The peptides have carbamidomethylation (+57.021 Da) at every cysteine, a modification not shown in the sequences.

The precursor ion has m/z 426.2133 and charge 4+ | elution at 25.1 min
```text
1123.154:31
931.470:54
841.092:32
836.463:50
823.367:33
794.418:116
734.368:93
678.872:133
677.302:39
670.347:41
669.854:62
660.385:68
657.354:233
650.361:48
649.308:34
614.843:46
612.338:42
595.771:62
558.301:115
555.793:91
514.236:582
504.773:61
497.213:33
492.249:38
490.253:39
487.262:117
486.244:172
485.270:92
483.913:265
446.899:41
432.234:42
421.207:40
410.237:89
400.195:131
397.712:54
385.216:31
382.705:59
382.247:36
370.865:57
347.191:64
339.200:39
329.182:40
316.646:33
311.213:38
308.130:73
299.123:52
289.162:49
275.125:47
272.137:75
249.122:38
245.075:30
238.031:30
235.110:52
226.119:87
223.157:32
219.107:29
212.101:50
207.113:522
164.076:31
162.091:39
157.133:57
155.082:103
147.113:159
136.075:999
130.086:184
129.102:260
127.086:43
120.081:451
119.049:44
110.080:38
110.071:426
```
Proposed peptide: SFEDIHHYREQIK
Reliability: very strong, 99%
Lower-ranked matches: none close
Modifications: none
Elemental formula: C76H112N22O23
Precursor mass error: -1.7 ppm
Share of listed intensity explained: 48%
Cleavages seen: 7 of 12
Precursor neutral mass: 1700.824 Da
Assigned peaks: 110.071 imm(H), 120.081 imm(F), 129.102 y1-18, 130.086 y1-17, 136.075 imm(Y), 147.113 y1, 207.113 a2, 235.110 b2, 245.075 internal ED, 275.125 internal HH, 370.865 y8^3, 446.899 y10^3, 487.262 y7^2, 555.793 y8^2, 612.338 y9^2, 669.854 y10^2, 734.368 y11^2, 836.463 y6
Probably mixed in: RDQNYPGAIAIHHPNVAEK, 5+, precursor 426.82. Ions: 272.137 b2, 347.191 y3, 400.195 b3, 514.236 b4, 657.354 y6, 677.302 b5, 794.418 y7, 931.470 y8

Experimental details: Species in the dataset: Homo sapiens and Mus musculus. Sample conditions: strain: C57BL/6; material: cerebellum; genotype: wild type; extract: whole tissue lysate (8 M urea); method: Orbitrap Exploris 480. Enzyme: trypsin. Fragmentation was done with HCD.